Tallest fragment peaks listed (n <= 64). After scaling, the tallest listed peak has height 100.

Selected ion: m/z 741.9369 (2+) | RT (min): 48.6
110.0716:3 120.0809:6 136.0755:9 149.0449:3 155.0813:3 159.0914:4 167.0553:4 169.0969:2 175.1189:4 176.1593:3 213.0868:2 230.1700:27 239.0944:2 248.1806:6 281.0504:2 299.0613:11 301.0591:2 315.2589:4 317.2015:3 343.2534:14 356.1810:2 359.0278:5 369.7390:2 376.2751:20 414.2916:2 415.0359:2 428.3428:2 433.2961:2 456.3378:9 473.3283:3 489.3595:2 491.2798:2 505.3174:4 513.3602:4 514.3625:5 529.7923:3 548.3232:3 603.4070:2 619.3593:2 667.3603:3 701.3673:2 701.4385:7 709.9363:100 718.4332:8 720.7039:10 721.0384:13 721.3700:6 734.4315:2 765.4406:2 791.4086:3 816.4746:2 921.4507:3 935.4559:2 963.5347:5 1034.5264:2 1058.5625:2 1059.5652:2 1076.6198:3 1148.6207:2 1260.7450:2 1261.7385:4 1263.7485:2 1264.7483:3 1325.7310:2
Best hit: [+229.1629]-LIFDM[+15.9949]IEK[+229.1629]
Probability: 0.99
Mods: a TMT 6/10/11-plex tag on the N-terminus, oxidation on M5 and a TMT 6/10/11-plex tag on K8
Theoretical neutral mass: 1481.8569 Da
Precursor error: +1.6 ppm
Bonds covered: 6 of 7
Labelled peaks:
110.0716 3 ?
120.0809 6 imm(F)
136.0755 9 ?
149.0449 3 ?
155.0813 3 ?
159.0914 4 ?
167.0553 4 ?
169.0969 2 ?
175.1189 4 ?
176.1593 3 ?
213.0868 2 ?
230.1700 27 cleaved tag
239.0944 2 ?
248.1806 6 ?
281.0504 2 ?
299.0613 11 ?
301.0591 2 ?
315.2589 4 a1+
317.2015 3 ?
343.2534 14 b1+
356.1810 2 ?
359.0278 5 ?
369.7390 2 ?
376.2751 20 y1+
414.2916 2 ?
415.0359 2 ?
428.3428 2 a2+
433.2961 2 ?
456.3378 9 b2+
473.3283 3 ?
489.3595 2 ?
491.2798 2 ?
505.3174 4 y2+
513.3602 4 ?
514.3625 5 ?
529.7923 3 ?
548.3232 3 ?
603.4070 2 b3+
619.3593 2 ?
667.3603 3 ?
701.3673 2 ?
701.4385 7 y4-CH4SO+
709.9363 100 precursor-CH4SO++
718.4332 8 b4+
720.7039 10 ?
721.0384 13 ?
721.3700 6 ?
734.4315 2 ?
765.4406 2 y4+
791.4086 3 ?
816.4746 2 ?
921.4507 3 ?
935.4559 2 ?
963.5347 5 y6-CH4SO+
1034.5264 2 ?
1058.5625 2 ?
1059.5652 2 ?
1076.6198 3 y7-CH4SO+
1148.6207 2 ?
1260.7450 2 ?
1261.7385 4 ?
1263.7485 2 ?
1264.7483 3 ?
1325.7310 2 ?

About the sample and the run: Sample origin: Oceanidesulfovibrio marinus. Sample details: run type: fraction series; strain: CS1; material: cells. For digestion, trypsin was used. The spectra come from Q Exactive Plus, and fragmentation was by HCD.